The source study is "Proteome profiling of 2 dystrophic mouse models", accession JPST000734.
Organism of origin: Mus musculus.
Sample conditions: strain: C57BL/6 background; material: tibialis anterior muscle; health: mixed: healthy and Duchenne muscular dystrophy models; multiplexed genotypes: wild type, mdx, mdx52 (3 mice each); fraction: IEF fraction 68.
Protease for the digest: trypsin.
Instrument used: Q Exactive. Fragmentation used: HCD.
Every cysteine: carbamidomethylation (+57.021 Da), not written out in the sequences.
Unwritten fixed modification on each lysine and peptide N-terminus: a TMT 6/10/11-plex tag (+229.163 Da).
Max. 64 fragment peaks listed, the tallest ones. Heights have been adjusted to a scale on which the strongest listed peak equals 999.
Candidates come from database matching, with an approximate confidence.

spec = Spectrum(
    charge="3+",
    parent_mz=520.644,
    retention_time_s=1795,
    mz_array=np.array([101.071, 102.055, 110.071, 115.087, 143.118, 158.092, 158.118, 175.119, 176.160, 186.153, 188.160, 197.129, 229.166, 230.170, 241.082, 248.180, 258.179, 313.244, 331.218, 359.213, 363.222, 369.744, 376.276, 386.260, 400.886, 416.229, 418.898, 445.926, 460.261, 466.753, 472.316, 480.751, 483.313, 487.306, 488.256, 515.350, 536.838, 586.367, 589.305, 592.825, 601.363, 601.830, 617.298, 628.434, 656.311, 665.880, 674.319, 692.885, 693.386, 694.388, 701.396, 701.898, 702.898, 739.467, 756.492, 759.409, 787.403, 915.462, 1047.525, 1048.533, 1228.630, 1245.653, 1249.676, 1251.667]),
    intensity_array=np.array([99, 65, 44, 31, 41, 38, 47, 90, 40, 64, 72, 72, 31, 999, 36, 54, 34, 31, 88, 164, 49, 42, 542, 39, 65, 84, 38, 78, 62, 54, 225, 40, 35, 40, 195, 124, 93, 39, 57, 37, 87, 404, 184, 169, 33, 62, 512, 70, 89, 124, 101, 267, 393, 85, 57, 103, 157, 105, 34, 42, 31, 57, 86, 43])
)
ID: EEEGLQLRK
Assignment confidence: weak
Also possible: EEEGIQLRK (weak)
The sequence fits with Ile and with Leu.
Observed mass: 1558.910 Da
Peak assignments for the leading candidate: 101.07 -> imm. Q, 102.06 -> imm. E, 230.17 -> intact tag, 258.18 -> y2-NH3 2+, 331.22 -> a1, 359.21 -> b1, 376.28 -> y1, 460.26 -> a2, 472.32 -> y6 2+, 488.26 -> b2, 515.35 -> y2-NH3, 536.84 -> y7 2+, 589.31 -> a3, 592.83 -> b8 2+, 601.36 -> y8 2+, 617.30 -> b3, 628.43 -> y3-NH3, 656.31 -> b4-H2O, 674.32 -> b4, 756.49 -> y4-NH3, 759.41 -> a5, 787.40 -> b5, 915.46 -> b6